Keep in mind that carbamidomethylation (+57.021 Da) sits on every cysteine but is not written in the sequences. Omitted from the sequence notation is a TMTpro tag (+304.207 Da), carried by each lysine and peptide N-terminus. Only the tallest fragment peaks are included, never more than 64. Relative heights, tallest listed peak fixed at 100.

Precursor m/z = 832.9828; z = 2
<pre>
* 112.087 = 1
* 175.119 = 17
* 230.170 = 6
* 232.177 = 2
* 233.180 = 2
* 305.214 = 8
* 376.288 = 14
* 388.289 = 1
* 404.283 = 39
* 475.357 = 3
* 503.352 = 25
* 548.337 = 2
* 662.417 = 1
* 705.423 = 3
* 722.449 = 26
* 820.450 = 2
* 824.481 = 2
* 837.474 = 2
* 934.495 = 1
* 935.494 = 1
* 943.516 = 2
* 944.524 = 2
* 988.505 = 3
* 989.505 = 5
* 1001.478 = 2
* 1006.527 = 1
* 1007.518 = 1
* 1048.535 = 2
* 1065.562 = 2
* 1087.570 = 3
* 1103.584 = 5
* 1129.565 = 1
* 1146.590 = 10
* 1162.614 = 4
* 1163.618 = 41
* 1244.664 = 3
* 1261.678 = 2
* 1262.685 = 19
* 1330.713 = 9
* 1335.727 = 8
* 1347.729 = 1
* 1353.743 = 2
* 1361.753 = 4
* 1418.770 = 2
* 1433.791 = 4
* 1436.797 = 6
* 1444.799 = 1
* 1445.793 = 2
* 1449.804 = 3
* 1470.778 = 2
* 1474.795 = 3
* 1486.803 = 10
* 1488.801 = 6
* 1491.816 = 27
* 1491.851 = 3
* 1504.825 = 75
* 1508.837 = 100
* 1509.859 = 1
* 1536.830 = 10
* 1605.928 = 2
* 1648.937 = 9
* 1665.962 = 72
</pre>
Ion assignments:
immonium R-NH3: 112.087
y_1: 175.119
cleaved tag: 305.214
a_1: 376.288
b_1: 404.283
a_2: 475.357
b_2: 503.352
y_3-NH3: 705.423
y_3: 722.449
y_4-NH3: 820.450
y_4: 837.474
y_5-NH3: 934.495
y_5-NH3 13C: 935.494
b_6: 943.516
b_6 13C: 944.524
int PNNDKD: 988.505
y_6-NH3: 1048.535
y_6: 1065.562
y_7: 1162.614
y_8-NH3: 1244.664
y_8: 1261.678
Matches:
1) VVPNNDKDR (prob. 0.99)
Chemical formula: C59[13C]14H123N17[15N]4O22; Calculated monoisotopic mass: 1663.9503 Da; Share of listed intensity explained: 26%; Cleavages seen: 6 of 8; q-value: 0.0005; From protein: Filamin-C (FLNC, Q14315); Location: 326-334; Order taken from the database: K7-D8

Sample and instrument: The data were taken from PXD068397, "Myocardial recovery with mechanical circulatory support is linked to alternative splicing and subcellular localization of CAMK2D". The sample analysed here came from Homo sapiens. enzyme=trypsin. The data come from Q Exactive HF-X. The peak lists were processed by MaxQuant, which moves fragments of known charge to their 1+ m/z.